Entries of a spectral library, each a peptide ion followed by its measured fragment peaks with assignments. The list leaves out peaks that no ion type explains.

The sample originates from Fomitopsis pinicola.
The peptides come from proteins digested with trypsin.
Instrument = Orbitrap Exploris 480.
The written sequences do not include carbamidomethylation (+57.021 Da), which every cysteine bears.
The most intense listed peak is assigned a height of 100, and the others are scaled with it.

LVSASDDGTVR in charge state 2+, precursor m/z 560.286
175.119 17 y1
185.164 65 a2
213.160 19 b2
282.178 6 b3-H2O
432.259 16 y4
547.284 14 y5
662.317 8 y6
749.342 19 y7
820.386 12 y8
907.407 100 y9
Assignment confidence: high